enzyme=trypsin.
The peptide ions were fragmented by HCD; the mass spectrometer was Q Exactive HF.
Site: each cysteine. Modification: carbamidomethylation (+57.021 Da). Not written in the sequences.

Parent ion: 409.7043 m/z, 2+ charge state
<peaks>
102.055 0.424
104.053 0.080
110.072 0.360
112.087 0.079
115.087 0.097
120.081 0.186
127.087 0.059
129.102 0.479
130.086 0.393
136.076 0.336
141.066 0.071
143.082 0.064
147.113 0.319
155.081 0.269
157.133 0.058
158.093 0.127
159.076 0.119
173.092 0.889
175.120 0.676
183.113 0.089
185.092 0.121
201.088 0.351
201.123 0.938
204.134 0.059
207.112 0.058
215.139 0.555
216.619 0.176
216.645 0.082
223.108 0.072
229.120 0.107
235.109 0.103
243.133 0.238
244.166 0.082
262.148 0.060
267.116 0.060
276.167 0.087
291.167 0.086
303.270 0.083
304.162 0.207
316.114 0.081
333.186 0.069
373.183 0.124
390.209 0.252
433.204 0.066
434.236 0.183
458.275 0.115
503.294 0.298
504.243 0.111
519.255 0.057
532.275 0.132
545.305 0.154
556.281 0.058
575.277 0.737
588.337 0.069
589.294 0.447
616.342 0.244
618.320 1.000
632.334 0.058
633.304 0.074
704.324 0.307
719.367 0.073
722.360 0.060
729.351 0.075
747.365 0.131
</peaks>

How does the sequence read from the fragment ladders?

The precursor ion (m/z 409.7043, charge 2+) has a neutral mass of 817.394 Da.

From the C-terminus, the y series, with water plus one proton (19.018) as its origin:
y1 175.120: +156.102 = R
y2 276.167: +101.047 = T
y3 390.209: +114.042 = N
y4 503.294: +113.085 = L/I
y5 618.320: +115.026 = D
y6 747.365: +129.045 = E
From: last y ion; to: whole peptide (MH+); difference: 71.04 = A

Reading from the N-terminal end, the b series starts at a proton (1.007):
b2 201.088: +200.081 = perhaps A + E (order unknown)
b3 316.114: +115.026 = D

Matched peptide: AEDLNTR. Calculated mass: 817.393 Da. The ladders do not distinguish L from I.

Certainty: secure, 99%
Interpreted peaks:
- 102.055: imm. E
- 112.087: imm. R-17
- 158.093: y1-17
- 173.092: a2
- 175.120: y1
- 201.088: b2
- 276.167: y2
- 316.114: b3
- 373.183: y3-17
- 390.209: y3
- 503.294: y4
- 618.320: y5
- 729.351: y6-18
- 747.365: y6